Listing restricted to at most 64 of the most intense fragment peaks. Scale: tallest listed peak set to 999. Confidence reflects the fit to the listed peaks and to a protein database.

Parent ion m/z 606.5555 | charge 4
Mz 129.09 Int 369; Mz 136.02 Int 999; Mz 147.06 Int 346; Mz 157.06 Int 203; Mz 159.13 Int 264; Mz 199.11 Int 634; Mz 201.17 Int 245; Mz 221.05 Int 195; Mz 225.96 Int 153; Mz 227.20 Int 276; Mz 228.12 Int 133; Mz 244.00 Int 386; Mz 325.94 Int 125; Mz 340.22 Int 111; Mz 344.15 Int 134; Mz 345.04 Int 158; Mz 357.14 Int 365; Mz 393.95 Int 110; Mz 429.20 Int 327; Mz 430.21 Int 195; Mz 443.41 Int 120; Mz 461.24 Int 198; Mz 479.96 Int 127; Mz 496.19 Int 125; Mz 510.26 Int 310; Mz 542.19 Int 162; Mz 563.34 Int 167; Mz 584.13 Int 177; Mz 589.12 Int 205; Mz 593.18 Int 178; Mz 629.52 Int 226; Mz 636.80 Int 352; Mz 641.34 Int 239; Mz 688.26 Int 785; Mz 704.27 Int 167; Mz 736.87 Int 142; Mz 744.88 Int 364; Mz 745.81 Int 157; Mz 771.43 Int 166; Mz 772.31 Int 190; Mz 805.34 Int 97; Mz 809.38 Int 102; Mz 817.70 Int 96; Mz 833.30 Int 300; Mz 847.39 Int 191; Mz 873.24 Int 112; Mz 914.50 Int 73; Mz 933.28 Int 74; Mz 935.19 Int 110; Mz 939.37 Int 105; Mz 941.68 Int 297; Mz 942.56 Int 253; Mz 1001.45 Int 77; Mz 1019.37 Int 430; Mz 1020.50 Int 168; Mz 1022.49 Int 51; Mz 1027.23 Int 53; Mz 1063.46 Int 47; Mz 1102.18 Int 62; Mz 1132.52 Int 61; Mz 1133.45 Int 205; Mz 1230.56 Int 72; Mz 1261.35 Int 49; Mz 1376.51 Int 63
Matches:
1. LLSDLDDYLNELWEDKEGKK (99%)
Share of listed intensity explained: 53% | Bond coverage: 14 of 19 | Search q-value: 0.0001 | Measured neutral mass: 2422.193 Da
What each peak is: 129.09 = y1-18 | 136.02 = immonium Y | 147.06 = y1 | 159.13 = immonium W | 199.11 = a2 | 227.20 = b2 | 429.20 = b4 | 461.24 = y4 | 510.26 = y8^2+ | 542.19 = b5 | 589.12 = y5 | 688.26 = y11^2+ | 704.27 = y6 | 744.88 = y12^2+ | 772.31 = b7 | 833.30 = y7 | 935.19 = b8 | 941.68 = y15^2+ | 1001.45 = y8-18 | 1019.37 = y8 | 1020.50 = y8 13C | 1132.52 = y9 | 1261.35 = y10

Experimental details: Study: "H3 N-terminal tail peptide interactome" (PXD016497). The material is from Xenopus laevis. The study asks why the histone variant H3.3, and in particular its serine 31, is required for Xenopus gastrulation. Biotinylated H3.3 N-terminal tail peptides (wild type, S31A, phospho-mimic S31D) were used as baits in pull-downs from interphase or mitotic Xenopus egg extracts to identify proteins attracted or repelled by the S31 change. Recorded for this sample: material: egg extract; extract: biotinylated H3.3 N-terminal tail peptide pull-down, streptavidin beads. The digest was prepared with trypsin. Note that the data were acquired on Orbitrap Fusion with HCD fragmentation. Expect fragment mass errors of up to 0.5 m/z.